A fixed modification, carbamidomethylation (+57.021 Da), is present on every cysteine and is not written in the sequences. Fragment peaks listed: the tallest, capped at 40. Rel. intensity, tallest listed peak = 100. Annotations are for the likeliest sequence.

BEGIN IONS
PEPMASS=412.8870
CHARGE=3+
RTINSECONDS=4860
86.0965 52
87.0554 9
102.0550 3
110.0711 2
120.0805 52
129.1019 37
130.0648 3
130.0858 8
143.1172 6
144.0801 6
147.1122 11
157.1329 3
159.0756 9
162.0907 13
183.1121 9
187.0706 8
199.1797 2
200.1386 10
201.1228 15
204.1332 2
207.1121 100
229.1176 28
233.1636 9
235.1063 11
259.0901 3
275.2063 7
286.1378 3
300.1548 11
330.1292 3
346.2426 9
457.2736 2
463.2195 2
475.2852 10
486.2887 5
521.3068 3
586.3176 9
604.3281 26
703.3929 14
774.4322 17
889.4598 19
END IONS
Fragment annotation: 147.1122 y1 +K, 275.2063 y2 +K, 346.2426 y3 +A, 475.2852 y4 +E, 604.3281 y5 +E, 703.3929 y6 +V, 774.4322 y7 +A, 889.4598 y8 +D, 235.1063 b2 +SF, 463.2195 b4 +LD, 129.1019 y1-H2O, 130.0858 y1-NH3, 457.2736 y4-H2O, 586.3176 y5-H2O, 207.1121 a2, 159.0756 internal DA-CO, 187.0706 internal DA, 200.1386 internal AK, 201.1228 internal LD-CO, 229.1176 internal LD, 259.0901 internal EE, 286.1378 internal DAV, 300.1548 internal LDA, 330.1292 internal EEA, 86.0965 immonium L/I, 102.0550 immonium E, 120.0805 immonium F
Leading candidate: SFLDAVEEAKK (confidence 99%)
Modified residues: none; Molecular formula: C55H89N13O19; Theoretical neutral mass: 1235.6398 Da; Error: -0.5 ppm; Share of listed intensity explained: 87%; Backbone bonds with an ion: 9 of 10; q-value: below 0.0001; Species: Mytilus edulis; Stretches of unproven order: S1-F2

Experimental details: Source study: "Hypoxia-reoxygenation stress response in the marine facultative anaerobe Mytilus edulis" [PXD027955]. Sample source (organism): Mytilus edulis. Sample details: material: digestive gland mitochondria; extract: phosphoprotein enrichment; treatment: normoxic control. Digest: trypsin. MS used: Q Exactive.